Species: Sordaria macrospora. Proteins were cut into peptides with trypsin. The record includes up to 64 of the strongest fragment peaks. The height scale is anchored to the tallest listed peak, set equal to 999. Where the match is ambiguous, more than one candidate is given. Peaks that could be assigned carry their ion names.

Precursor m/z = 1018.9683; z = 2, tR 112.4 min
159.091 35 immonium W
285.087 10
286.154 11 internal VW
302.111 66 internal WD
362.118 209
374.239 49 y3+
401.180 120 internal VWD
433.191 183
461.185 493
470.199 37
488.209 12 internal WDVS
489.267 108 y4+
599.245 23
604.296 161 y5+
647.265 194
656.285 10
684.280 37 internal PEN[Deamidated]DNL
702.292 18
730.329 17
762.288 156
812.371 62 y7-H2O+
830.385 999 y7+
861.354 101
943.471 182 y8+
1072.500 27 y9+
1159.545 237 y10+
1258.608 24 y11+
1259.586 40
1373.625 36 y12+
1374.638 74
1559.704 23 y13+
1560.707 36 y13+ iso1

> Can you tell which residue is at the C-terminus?
K, lysine.

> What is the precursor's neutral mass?
M = (m/z − 1.00728) × 2 = 2035.922 Da.

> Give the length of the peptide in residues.
Residues: 17.

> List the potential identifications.
1. C[Carbamidomethyl]FAVWDVSEIPEN[Deamidated]DNLK - confident

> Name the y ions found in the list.
y3, y4, y5, y7, y8, y9, y10, y11, y12 and y13.

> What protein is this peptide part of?
Pyrroloquinoline quinone-dependent pyranose dehydrogenase beta-propeller domain-containing protein (SMACR_09305, A0A8S8ZWW0), residues 278 to 294.